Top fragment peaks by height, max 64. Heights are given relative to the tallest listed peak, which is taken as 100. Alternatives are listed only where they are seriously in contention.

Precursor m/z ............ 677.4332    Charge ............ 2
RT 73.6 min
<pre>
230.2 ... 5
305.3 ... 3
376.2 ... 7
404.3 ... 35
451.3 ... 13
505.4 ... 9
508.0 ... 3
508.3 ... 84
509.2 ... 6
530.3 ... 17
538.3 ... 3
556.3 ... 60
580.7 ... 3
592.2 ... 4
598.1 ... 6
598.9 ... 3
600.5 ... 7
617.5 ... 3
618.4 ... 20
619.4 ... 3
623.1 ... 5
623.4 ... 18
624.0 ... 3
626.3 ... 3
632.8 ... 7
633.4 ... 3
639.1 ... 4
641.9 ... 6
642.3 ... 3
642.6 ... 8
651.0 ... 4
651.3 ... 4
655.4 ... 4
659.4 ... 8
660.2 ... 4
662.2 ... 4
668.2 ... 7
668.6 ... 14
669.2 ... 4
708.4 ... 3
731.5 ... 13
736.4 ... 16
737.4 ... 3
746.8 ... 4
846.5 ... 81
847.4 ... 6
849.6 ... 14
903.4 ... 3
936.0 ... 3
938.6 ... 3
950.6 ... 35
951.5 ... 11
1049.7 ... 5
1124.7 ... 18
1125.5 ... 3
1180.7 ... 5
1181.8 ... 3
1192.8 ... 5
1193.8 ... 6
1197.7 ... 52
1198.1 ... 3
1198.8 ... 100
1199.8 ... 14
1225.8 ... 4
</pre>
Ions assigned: y1 = 451.3, y2 = 508.3, y3 = 623.4, y4 = 736.4, y5 = 849.6, y6 = 950.6, b1 = 404.3, b2 = 505.4, b3 = 618.4, b4 = 731.5, b5 = 846.5, b3-H2O = 600.5, a1 = 376.2, precursor-H2O(2+) = 668.6, y2 isotope = 509.2, b3 isotope = 619.4, y4 isotope = 737.4, b5 isotope = 847.4, y6 isotope = 951.5
Proposed peptide: [TMTpro]-VTLLDGK[TMTpro] [high, 99%]
Molecular formula: C49[13C]14H110N10[15N]4O17
Share of listed intensity explained: 48%
Backbone bonds with an ion: 6 of 6
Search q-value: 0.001
Observed mass: 1352.852 Da

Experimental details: The sample was obtained from Streptomyces formicae. Sample conditions: material: whole-cell biomass; medium: SFM agar; time: 5 days growth. Protease: trypsin. Acquisition: CID on Orbitrap Eclipse. MS2 resolution: low (0.5 m/z tolerance).